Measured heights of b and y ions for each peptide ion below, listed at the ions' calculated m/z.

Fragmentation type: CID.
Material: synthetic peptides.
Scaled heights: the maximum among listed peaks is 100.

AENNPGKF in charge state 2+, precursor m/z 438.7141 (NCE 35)
#1 {166.086, 61.0} = y1
#2 {201.087, 30.0} = b2
#3 {294.181, 15.0} = y2
#4 {315.130, 7.0} = b3
#5 {338.674, 11.0} = y6(2+)
#6 {351.203, 7.0} = y3
#7 {356.175, 11.0} = b7(2+)
#8 {403.196, 4.0} = y7(2+)
#9 {429.173, 100.0} = b4
#10 {448.255, 55.0} = y4
#11 {526.226, 4.0} = b5
#12 {562.298, 12.0} = y5
#13 {583.247, 10.0} = b6
#14 {676.341, 68.0} = y6
#15 {711.342, 86.0} = b7
#16 {805.384, 1.0} = y7

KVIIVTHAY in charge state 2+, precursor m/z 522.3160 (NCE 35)
#1 {182.081, 12.0} = y1
#2 {228.171, 11.0} = b2
#3 {253.118, 13.0} = y2
#4 {341.255, 15.0} = b3
#5 {352.192, 4.0} = y6(2+)
#6 {390.177, 14.0} = y3
#7 {396.261, 57.0} = b7(2+)
#8 {408.734, 1.0} = y7(2+)
#9 {431.779, 93.0} = b8(2+)
#10 {454.339, 19.0} = b4
#11 {458.269, 1.0} = y8(2+)
#12 {491.225, 45.0} = y4
#13 {553.407, 28.0} = b5
#14 {590.293, 38.0} = y5
#15 {654.455, 12.0} = b6
#16 {703.377, 47.0} = y6
#17 {791.514, 28.0} = b7
#18 {816.461, 100.0} = y7
#19 {862.551, 6.0} = b8
#20 {915.530, 60.0} = y8

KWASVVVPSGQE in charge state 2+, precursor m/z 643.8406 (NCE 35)
#1 {517.225, 100.0} = y5
#2 {570.314, 9.0} = b11(2+)
#3 {572.319, 7.0} = b5
#4 {616.294, 25.0} = y6
#5 {671.388, 22.0} = b6
#6 {715.362, 5.0} = y7
#7 {770.456, 92.0} = b7
#8 {901.463, 2.0} = y9
#9 {954.541, 2.0} = b9
#10 {1011.562, 1.0} = b10
#11 {1139.621, 1.0} = b11